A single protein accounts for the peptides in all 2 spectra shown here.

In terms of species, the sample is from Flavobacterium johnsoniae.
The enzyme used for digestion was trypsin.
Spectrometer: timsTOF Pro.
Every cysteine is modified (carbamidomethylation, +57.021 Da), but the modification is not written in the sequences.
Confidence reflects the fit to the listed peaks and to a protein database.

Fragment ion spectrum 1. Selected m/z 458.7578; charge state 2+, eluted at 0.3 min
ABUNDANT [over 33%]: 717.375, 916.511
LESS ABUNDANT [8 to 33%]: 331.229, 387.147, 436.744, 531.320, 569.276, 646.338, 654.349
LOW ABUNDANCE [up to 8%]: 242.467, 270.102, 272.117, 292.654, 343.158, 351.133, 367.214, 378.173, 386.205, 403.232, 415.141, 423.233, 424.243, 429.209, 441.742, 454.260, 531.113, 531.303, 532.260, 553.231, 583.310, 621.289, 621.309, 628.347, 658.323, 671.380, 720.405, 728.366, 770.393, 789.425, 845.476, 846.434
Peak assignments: 331.229 (y3), 386.205 (b4), 387.147 (int(ADAE)), 423.233 (y8++), 531.320 (y5), 646.338 (y6), 717.375 (y7), 770.393 (b8), 845.476 (y8), 916.511 (p)
Best match: AKADAEALK
Match probability: 0.99

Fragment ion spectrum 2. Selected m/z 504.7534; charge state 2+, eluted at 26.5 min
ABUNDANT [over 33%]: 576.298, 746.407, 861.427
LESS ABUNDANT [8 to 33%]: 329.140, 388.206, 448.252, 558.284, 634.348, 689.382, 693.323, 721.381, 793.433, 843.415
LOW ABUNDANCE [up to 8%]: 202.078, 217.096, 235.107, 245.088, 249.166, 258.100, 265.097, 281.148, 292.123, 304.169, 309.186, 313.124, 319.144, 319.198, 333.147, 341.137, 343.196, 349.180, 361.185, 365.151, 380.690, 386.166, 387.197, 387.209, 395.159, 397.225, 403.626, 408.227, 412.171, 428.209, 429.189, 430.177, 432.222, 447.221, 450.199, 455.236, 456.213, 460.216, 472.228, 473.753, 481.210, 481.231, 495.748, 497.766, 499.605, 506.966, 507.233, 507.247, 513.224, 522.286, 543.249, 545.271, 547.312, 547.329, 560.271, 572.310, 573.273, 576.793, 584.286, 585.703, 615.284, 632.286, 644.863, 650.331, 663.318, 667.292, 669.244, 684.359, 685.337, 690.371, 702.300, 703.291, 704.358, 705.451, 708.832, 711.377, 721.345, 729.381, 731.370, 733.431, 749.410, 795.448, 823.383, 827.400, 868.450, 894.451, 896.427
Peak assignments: 235.107 (a2), 319.198 (y3), 495.748 (p-H2O++), 558.284 (y5-H2O), 576.298 (y5), 689.382 (y6), 729.381 (y7-NH3), 746.407 (y7), 843.415 (y8-H2O), 861.427 (y8)
Best match: FDGLQEATK
Match probability: 0.99

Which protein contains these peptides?
Protein involved in gliding motility SprD (SAMN05444388_108159, A0A1M5RII7).